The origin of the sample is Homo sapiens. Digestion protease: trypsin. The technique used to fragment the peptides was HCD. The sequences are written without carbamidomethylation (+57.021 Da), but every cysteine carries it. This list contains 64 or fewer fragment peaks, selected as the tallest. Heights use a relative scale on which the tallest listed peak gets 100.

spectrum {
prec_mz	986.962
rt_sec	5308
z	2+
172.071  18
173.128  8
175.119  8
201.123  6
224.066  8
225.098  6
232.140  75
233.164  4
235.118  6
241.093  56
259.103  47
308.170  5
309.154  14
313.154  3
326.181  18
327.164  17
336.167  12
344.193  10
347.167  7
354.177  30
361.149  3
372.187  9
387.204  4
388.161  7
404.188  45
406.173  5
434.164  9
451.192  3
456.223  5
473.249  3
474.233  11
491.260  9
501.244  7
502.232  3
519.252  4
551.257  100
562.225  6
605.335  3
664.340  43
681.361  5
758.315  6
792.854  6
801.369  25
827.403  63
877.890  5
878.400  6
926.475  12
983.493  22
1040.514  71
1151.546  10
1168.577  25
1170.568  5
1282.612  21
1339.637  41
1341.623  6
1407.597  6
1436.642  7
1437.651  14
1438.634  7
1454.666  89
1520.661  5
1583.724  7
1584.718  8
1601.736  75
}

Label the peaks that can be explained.
175.12  y1+
232.14  y2+
347.17  y3+
404.19  y4+
551.26  y5+
664.34  y6+
827.40  y7+
926.48  y8+
983.49  y9+
1040.51  y10+
1168.58  y11+
1282.61  y12+
1339.64  y13+
1454.67  y14+
1601.74  y15+
801.37  y15++
172.07  b2+
259.10  b3+
372.19  b4+
519.25  b5+
1151.55  y11-NH3+
1436.64  y14-H2O+
1583.72  y15-H2O+
1584.72  y15-NH3+
792.85  y15-NH3++
241.09  b3-H2O+
354.18  b4-H2O+
501.24  b5-H2O+
502.23  b5-NH3+
344.19  a4+
491.26  a5+
173.13  SI-CO internal
201.12  SI internal
434.16  FN(deam)GN internal

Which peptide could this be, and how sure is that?
GNSIFN(deam)GNQGGVYIFGDGR
Probability correct: 99%

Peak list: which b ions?
b2, b3, b4 and b5.